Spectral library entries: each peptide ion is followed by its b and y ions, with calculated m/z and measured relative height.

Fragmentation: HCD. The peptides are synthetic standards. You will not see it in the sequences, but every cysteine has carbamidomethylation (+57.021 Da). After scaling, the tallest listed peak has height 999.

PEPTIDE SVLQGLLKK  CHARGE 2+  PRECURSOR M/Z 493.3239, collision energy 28
147.113 110 y1
187.108 478 b2
275.208 76 y2
300.192 99 b3
343.732 19 y6++
388.292 58 y3
400.274 595 y7++
428.250 18 b4
449.808 88 y8++
485.272 9 b5
501.376 26 y4
558.397 410 y5
598.356 34 b6
686.456 415 y6
711.440 22 b7
799.540 999 y7
839.535 11 b8
898.608 5 y8

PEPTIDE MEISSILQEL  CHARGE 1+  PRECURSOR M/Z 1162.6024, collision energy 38
132.102 54 y1
261.090 999 b2
374.174 355 b3
389.203 20 y3
461.206 64 b4
548.238 55 b5
661.323 15 b6

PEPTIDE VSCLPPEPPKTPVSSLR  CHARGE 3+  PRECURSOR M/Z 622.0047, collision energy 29
175.119 21 y1
187.108 40 b2
329.698 10 y6++
347.138 65 b3
380.222 4 y7++
460.222 20 b4
462.267 5 y4
492.795 13 y9++
541.322 156 y10++
557.275 3 b5
605.843 6 y11++
652.339 10 b12++
654.370 57 y12++
658.388 28 y6
702.896 999 y13++
759.436 87 y7
759.438 87 y14++
783.371 9 b7
839.453 47 y15++
882.969 64 y16++
984.584 13 y9
1081.636 56 y10
1210.679 7 y11
1307.732 19 y12
1404.785 4 y13

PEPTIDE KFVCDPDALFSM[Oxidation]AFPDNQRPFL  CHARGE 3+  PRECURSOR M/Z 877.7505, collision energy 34
132.102 95 y1
276.171 50 b2
279.170 54 y2
375.239 37 b3
376.223 90 y3
431.692 29 b7++
467.210 53 b8++
493.756 355 y8++
523.752 90 b9++
532.324 60 y4
535.270 28 b4
567.291 61 y9++
597.287 67 b10++
640.803 65 b11++
650.297 142 b5
660.383 57 y5
774.426 260 y6
862.376 58 b7
889.453 98 y7
933.413 244 b8
986.505 999 y8
1046.498 293 b9
1133.574 152 y9
1193.566 101 b10
1204.611 88 y10

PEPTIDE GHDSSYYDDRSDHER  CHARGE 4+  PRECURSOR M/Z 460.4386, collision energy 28
175.119 53 y1
195.088 147 b2
221.114 46 y3++
267.132 35 y6+++
304.162 35 y2
305.474 164 y7+++
324.125 10 b6++
343.816 23 y8+++
397.147 56 b4
398.171 223 y9+++
400.194 84 y6++
441.220 114 y3
452.525 50 y10+++
457.707 390 y7++
481.536 10 y11+++
484.179 261 b5
510.547 20 y12+++
512.531 9 b13+++
515.221 959 y8++
548.889 26 y13+++
596.753 999 y9++
643.279 10 y5
647.242 210 b6
678.284 139 y10++
699.763 28 b12++
721.800 106 y11++
925.332 28 b8

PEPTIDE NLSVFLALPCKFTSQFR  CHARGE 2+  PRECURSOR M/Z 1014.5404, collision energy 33
175.119 156 y1
228.134 232 b2
315.166 121 b3
414.235 36 b4
561.303 47 b5
585.790 35 y9++
807.927 97 y13++
900.977 55 y15++
1073.520 44 y8
1170.572 999 y9
1283.656 252 y10
1354.694 331 y11
1467.778 105 y12
1614.846 102 y13

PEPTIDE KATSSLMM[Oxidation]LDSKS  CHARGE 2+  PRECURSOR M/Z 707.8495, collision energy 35
106.050 248 y1
200.139 697 b2
234.145 999 y2
301.187 244 b3
321.177 992 y3
360.191 58 b7++
388.219 112 b4
433.709 145 b8++
436.204 476 y4
475.251 186 b5
549.288 424 y5
588.335 485 b6
591.281 169 b11++
655.328 105 b12++
696.323 249 y6
719.376 711 b7
827.364 245 y7
866.411 322 b8
940.448 113 y8
979.495 111 b9
1027.480 196 y9
1094.522 365 b10
1114.512 188 y10
1181.554 177 b11
1215.560 253 y11
1286.597 110 y12

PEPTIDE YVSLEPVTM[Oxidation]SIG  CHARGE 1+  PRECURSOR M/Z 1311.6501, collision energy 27
263.139 16 b2
350.171 22 b3
423.191 22 y4
463.255 23 b4
524.238 82 y5
592.298 127 b5
689.350 56 b6
720.360 999 y7
788.419 140 b7
849.402 80 y8
889.467 69 b8
962.486 18 y9
1036.502 88 b9
1049.518 36 y10
1123.534 63 b10
1236.618 72 b11